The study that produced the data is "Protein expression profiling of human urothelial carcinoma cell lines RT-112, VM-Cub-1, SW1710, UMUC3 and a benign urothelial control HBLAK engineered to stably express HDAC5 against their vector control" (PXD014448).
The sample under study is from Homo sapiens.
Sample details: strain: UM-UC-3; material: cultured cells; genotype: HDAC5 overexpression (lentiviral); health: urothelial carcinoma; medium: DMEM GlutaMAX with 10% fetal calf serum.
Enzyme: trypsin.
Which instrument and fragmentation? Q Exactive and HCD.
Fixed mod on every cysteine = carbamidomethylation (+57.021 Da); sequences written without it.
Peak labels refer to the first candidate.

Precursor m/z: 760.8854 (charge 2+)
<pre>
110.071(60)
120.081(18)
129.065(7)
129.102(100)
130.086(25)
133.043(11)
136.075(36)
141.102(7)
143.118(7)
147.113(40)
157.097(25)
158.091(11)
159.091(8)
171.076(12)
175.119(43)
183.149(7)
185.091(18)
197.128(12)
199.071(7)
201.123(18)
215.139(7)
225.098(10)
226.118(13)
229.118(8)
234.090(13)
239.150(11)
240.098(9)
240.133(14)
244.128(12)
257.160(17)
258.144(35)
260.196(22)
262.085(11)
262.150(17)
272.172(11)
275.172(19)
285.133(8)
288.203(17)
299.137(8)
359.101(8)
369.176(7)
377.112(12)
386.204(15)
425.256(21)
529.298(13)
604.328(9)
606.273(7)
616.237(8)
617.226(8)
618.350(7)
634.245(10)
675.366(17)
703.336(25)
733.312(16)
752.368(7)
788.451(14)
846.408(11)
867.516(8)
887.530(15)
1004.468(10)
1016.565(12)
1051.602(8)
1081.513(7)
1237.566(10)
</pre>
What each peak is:
147.113,y1 +K
275.172,y2 +Q
604.328,y5 +SLE
675.366,y6 +A
788.451,y7 +L
887.530,y8 +V
1016.565,y9 +E
262.085,b2 +CT
377.112,b3 +D
634.245,b5 +KE
733.312,b6 +V
846.408,b7 +L
1004.468,b9 +AS
129.102,y1-H2O
130.086,y1-NH3
257.160,y2-H2O
258.144,y2-NH3
386.204,y3-H2O
359.101,b3-H2O
616.237,b5-H2O
617.226,b5-NH3
133.043,a1
234.090,a2
752.368,parent-NH3²⁺
Proposed sequence: CTDKEVLASLEQK (confidence 99%)
Modifications: only the fixed ones
Calculated monoisotopic mass: 1519.7552 Da
Matched intensity: 43%
Bonds covered: 10 of 12
Source protein: Actin filament-associated protein 1-like 2 (AFAP1L2, Q8N4X5)
Residues: 703-715
Species: Homo sapiens
Observed mass: 1519.756 Da
Order taken from the database: C1-T2, L10-E11